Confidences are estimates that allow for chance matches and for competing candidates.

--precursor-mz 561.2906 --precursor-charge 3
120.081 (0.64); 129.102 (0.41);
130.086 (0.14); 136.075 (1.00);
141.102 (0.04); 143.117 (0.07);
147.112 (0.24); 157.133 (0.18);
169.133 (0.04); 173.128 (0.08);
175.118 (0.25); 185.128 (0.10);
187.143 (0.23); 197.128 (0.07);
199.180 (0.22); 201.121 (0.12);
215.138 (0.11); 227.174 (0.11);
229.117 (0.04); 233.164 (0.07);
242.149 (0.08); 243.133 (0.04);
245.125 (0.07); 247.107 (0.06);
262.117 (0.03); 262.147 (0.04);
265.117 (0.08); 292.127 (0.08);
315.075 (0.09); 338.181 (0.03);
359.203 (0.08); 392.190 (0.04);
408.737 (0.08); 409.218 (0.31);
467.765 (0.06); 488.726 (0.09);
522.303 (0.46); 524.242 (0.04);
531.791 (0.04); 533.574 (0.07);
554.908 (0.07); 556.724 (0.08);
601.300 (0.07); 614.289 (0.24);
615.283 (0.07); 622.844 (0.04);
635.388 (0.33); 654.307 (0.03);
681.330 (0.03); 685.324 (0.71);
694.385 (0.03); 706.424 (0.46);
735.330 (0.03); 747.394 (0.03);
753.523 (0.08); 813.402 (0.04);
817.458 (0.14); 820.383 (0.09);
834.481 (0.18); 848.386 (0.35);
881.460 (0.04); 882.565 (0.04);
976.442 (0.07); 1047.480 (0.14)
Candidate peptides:
1. NRLDDAYQALLFSR (90%)
Molecular formula: C74H116N22O23
Matched intensity: 69%
Bond coverage: 9 of 13
Residues whose order the peaks leave open: N1-D5
Peaks accounted for:
* 175.12 = y1
* 262.15 = y2
* 409.22 = y3
* 522.30 = y4
* 635.39 = y5
* 706.42 = y6
* 834.48 = y7
* 614.29 = b5
* 685.32 = b6
* 848.39 = b7
* 976.44 = b8
* 488.73 = b8++
* 1047.48 = b9
* 524.24 = b9++
* 245.13 = y2-NH3
* 392.19 = y3-NH3
* 817.46 = y7-NH3
* 408.74 = y7-H2O++
* 157.13 = internal AL-CO
* 185.13 = internal AL
* 199.18 = internal LL-CO
* 201.12 = internal LD-CO
* 227.17 = internal LL
* 229.12 = internal LD
* 292.13 = internal YQ
* 120.08 = Imm-F
* 136.08 = Imm-Y

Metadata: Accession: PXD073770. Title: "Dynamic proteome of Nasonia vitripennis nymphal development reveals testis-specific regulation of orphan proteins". Species: Nasonia vitripennis. Tissues crushed in liquid nitrogen, lysed in PBS with 0.1% SDS and protease inhibitors; 15 µg short-run SDS-PAGE, single band in-gel reduced, alkylated, trypsin-digested; label-free nanoLC-MS/MS on Q Exactive HF. Digestion was done with trypsin. Spectra were acquired on Q Exactive HF.